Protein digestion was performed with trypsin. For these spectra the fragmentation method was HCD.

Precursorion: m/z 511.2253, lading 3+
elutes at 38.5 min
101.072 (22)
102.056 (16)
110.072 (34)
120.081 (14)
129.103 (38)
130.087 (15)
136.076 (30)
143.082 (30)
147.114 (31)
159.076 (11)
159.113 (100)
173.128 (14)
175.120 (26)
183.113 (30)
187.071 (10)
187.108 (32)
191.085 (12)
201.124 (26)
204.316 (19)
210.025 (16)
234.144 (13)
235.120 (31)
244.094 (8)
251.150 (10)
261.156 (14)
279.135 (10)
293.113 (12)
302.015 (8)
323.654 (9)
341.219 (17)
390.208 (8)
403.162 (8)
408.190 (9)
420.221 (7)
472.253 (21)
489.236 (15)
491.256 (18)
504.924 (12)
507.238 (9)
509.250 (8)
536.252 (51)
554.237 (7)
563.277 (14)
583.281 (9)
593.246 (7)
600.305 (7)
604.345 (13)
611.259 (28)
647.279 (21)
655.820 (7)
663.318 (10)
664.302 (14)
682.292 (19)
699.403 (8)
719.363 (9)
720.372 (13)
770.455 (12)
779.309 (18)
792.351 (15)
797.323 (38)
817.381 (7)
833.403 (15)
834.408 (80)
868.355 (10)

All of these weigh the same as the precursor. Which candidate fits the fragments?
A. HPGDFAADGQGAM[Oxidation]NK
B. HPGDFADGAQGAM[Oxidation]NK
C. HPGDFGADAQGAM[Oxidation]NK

HPGDFGADAQGAM[Oxidation]NK (C). How many b and y ions match? 8 for A, 9 for B and 11 for C.

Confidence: confident, 99%
Fragment ions:
* 101.07 = immonium Q
* 110.07 = immonium H
* 120.08 = immonium F
* 129.10 = y1-H2O
* 130.09 = y1-NH3
* 147.11 = y1
* 235.12 = b2
* 244.09 = int. GAD
* 261.16 = y2
* 408.19 = y3
* 472.25 = y5-CH4SO
* 536.25 = y5
* 554.24 = b5
* 593.25 = b6-H2O
* 611.26 = b6
* 647.28 = y6-NH3
* 664.30 = y6
* 682.29 = b7
* 779.31 = b8-H2O
* 797.32 = b8
* 868.36 = b9